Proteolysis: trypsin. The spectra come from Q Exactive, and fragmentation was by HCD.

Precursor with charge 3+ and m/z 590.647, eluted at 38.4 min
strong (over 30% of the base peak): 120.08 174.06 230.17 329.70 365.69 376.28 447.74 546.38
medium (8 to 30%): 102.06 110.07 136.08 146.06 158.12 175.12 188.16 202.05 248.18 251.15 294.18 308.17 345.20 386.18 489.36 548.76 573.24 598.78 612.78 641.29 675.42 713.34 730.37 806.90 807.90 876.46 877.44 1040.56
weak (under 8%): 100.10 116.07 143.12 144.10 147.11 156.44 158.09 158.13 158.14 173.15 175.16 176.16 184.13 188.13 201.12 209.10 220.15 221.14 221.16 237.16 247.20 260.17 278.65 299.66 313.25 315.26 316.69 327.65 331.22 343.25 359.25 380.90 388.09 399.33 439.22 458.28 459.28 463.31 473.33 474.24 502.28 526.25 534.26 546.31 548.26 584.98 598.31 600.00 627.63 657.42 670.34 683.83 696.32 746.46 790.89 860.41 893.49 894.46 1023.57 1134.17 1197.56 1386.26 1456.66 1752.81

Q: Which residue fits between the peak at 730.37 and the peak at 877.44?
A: Observed difference: 147.07. Matching residue: phenylalanine (F). Residue mass: 147.07.

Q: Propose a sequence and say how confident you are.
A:
1) [TMT6plex]-DRNDFW[Dioxidation]EGIK[TMT6plex], 0.90

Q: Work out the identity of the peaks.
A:
102.06  E immonium
120.08  F immonium
230.17  whole tag
251.15  b2^2
299.66  b3-17^2
308.17  b3^2
345.20  b1
359.25  y1-17
365.69  b4^2
376.28  y1
386.18  internal RND
439.22  b5^2
489.36  y2
546.38  y3
548.26  b6^2
598.31  b3-17
612.78  b7^2
641.29  b8^2
657.42  y4-18
675.42  y4
713.34  b4-17
730.37  b4
860.41  b5-17
876.46  y5-17
877.44  b5
893.49  y5
1040.56  y6

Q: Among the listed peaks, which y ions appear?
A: y1, y2, y3, y4, y5 and y6.

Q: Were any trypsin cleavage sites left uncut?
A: Yes; the enzyme missed 1, after R2.

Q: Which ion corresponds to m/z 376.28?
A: For m/z 376.28, the assignment is y1: the last residue (K), charge 1+.

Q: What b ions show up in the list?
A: b1, b2, b3, b4, b5, b6, b7 and b8.